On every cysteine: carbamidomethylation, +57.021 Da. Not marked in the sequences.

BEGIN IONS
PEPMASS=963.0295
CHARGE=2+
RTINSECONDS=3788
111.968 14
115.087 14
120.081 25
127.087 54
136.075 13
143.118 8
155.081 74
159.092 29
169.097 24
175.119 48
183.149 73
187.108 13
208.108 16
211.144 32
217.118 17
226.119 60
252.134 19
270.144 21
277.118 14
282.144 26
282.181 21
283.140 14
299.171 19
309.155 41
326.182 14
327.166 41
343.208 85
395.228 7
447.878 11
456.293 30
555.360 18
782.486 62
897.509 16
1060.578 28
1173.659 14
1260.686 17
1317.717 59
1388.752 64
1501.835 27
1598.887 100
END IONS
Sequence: GPATPIAGSLYDNIVLPAR (very strong)
Molecular formula: C87H141N23O26
Calculated mass: 1924.0418 Da
Intensity explained: 85%
Bond coverage: 15 of 18
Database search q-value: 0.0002
Neutral mass: 1924.044 Da
Peak labels:
175.119 y1
343.208 y3
456.293 y4
555.360 y5
782.486 y7
897.509 y8
1060.578 y9
1173.659 y10
1260.686 y11
1317.717 y12
1388.752 y13
1501.835 y14
1598.887 y15
155.081 b2
226.119 b3
327.166 b4
326.182 y3-NH3
208.108 b3-H2O
309.155 b4-H2O
127.087 a2
299.171 a4
169.097 internal PA
183.149 internal PI-CO
211.144 internal PI
252.134 internal PAT-H2O
270.144 internal PAT
282.181 internal PIA
136.075 imm Y

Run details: Organism of origin: Synechococcus elongatus PCC 7942 = FACHB-805. Recorded for this sample: strain: PCC 7942; material: isolated thylakoid membranes; genotype: wild type; medium: BG11; treatment: growth light (40 µmol photons m-2 s-1); time: 14 days. The peptides come from proteins digested with trypsin. Acquired on Q Exactive.